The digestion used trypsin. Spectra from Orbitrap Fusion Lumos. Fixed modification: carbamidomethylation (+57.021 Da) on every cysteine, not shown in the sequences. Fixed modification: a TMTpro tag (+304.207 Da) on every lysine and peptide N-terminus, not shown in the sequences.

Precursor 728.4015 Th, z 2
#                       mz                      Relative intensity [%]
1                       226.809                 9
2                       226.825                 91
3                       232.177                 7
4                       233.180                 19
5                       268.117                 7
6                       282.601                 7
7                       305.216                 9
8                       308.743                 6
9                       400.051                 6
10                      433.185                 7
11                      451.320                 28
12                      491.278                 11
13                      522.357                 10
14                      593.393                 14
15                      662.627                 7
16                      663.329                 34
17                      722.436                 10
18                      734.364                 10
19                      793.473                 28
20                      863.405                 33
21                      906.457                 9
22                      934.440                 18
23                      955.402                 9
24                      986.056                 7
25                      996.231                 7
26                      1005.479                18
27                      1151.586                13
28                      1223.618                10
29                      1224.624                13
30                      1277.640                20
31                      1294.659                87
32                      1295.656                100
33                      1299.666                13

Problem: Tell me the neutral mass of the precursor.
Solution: 1454.788 Da, calculated as (m/z − 1.00728) × 2.

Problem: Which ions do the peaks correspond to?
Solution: {"b4": 663.33, "b6": 863.41, "y1": 451.32, "y5": 793.47, "b8": 1005.48, "b7": 934.44, "y3": 593.39, "b2": 491.28, "b5": 734.36, "y4": 722.44, "y2": 522.36, "whole tag": 305.22}

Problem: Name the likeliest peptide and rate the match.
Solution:
- GEGDAEAAK (99%)

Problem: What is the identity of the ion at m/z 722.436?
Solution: The m/z 722.436 peak is y4, meaning the last 4 residues (EAAK), charge 1+.

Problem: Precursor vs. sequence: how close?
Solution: By calculation the m/z is 728.4004, which means an error of +1.5 ppm.